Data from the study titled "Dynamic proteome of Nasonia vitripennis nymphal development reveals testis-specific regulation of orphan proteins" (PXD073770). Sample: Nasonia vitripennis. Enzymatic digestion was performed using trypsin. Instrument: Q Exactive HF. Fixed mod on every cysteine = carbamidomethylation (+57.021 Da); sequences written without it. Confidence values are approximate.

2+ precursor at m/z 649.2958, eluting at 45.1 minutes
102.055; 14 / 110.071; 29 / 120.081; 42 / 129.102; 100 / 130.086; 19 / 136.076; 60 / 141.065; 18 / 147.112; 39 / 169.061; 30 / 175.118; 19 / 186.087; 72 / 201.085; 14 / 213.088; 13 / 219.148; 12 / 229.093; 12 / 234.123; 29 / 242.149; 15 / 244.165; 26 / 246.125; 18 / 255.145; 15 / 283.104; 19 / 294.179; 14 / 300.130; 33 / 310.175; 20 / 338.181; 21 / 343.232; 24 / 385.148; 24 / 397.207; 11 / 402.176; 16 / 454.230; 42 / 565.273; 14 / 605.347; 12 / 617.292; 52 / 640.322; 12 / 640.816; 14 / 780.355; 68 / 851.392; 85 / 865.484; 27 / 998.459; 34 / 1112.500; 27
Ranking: {"ANNFAYYGSYK": "high, 99%"}
Modifications: none
Molecular formula: C61H80N14O18
Monoisotopic mass: 1296.5775 Da
Error: -0.4 ppm
Explained intensity: 66%
Cleavages seen: 9 of 10
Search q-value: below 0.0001
Matched peaks: Imm-F = 120.081, y1-H2O = 129.102, y1-NH3 = 130.086, Imm-Y = 136.076, y1 = 147.112, b2-NH3 = 169.061, b2 = 186.087, NN internal = 229.093, b3-NH3 = 283.104, b3 = 300.130, y2 = 310.175, y3 = 397.207, y4 = 454.230, y5 = 617.292, y6 = 780.355, y7 = 851.392, y8 = 998.459, y9 = 1112.500